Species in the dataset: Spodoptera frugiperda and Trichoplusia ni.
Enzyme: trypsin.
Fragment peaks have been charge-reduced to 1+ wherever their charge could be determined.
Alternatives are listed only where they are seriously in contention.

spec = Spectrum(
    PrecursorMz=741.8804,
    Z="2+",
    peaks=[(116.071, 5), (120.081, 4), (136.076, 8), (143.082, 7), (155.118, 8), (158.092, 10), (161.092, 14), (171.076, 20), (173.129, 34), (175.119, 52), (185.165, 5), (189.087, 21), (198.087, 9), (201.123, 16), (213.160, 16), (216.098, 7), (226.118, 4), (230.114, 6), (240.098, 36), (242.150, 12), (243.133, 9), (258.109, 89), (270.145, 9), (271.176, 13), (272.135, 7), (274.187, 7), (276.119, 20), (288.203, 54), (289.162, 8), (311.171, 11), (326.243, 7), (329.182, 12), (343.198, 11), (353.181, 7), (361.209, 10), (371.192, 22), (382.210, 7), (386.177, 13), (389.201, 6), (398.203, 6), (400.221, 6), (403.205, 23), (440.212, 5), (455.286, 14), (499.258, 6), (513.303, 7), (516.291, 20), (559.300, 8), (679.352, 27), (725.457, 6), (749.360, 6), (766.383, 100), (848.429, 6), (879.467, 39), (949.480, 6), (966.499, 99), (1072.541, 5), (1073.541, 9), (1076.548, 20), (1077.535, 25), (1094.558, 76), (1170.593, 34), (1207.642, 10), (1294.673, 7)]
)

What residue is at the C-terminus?
Residue: arginine (R).

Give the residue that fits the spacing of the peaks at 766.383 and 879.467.
That is a gap of 113.084, so it matches leucine or isoleucine (L/I) (residue mass 113.084).

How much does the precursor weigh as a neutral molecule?
Neutral mass = 2 × (m/z − 1.00728) = 1481.746 Da.

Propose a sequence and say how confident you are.
TSSIQSISYINNR 0.99

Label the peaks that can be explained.
- 136.076: immonium Y
- 158.092: y1-NH3
- 161.092: a2
- 171.076: b2-H2O
- 173.129: int SI-CO
- 175.119: y1
- 189.087: b2
- 198.087: int QS-H2O
- 201.123: int SI
- 216.098: int QS
- 242.150: int IQ
- 258.109: b3-H2O
- 272.135: y2-NH3
- 276.119: b3
- 289.162: y2
- 311.171: int SIQ-H2O
- 329.182: int SIQ
- 361.209: a4
- 371.192: b4-H2O
- 386.177: y3-NH3
- 389.201: b4
- 403.205: y3
- 516.291: y4
- 679.352: y5
- 749.360: y6-NH3
- 766.383: y6
- 879.467: y7
- 966.499: y8
- 1076.548: y9-H2O
- 1077.535: y9-NH3
- 1094.558: y9
- 1207.642: y10
- 1294.673: y11